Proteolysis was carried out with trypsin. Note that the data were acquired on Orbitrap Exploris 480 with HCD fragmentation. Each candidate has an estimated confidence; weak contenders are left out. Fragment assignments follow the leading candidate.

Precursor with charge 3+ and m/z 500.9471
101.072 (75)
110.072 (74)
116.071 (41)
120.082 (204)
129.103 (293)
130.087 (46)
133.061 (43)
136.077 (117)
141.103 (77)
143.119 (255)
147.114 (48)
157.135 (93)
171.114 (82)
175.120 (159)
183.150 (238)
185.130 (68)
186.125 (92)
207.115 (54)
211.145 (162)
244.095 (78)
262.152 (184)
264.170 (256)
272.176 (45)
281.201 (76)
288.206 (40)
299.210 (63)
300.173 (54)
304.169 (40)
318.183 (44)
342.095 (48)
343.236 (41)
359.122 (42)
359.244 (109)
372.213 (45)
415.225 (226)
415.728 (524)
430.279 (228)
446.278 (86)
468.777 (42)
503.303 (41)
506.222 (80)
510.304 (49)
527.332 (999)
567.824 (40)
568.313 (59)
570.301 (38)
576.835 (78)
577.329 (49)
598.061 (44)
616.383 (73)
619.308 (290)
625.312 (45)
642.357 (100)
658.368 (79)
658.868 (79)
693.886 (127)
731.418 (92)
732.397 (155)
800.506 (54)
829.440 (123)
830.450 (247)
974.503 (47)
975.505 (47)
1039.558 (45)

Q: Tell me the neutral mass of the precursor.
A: (m/z − 1.00728) × 3 = 1499.819 Da.

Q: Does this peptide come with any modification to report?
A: The answer is no.

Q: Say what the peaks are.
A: [(175.120, "y1"), (288.206, "y2"), (359.244, "y3"), (430.279, "y4"), (527.332, "y5"), (264.170, "y5^2"), (642.357, "y6"), (658.368, "y12^2"), (186.125, "b2"), (299.210, "b3"), (446.278, "b4"), (503.303, "b5"), (616.383, "b6"), (731.418, "b7"), (974.503, "b9"), (510.304, "y5-NH3"), (281.201, "b3-H2O"), (141.103, "b3-H2O^2"), (318.183, "internal LFG"), (359.122, "internal DQD"), (101.072, "immonium Q"), (120.082, "immonium F"), (658.868, "y12^2 M+1"), (975.505, "b9 M+1")]

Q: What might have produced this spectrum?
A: GKLFGLDQDPAAIR
How sure: near certain, 99%

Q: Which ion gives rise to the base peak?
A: The peak at m/z 527.332 belongs to y5, i.e. the last 5 residues (PAAIR), charge 1+.

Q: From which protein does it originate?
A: Ribosomal RNA small subunit methyltransferase H (rsmH, A0A8S0XCW9), residues 112 to 125.

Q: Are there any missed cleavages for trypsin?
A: The chain stayed uncut after K2, which makes 1.

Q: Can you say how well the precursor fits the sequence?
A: Taking 500.9438 as the calculated m/z, the error equals +6.6 ppm.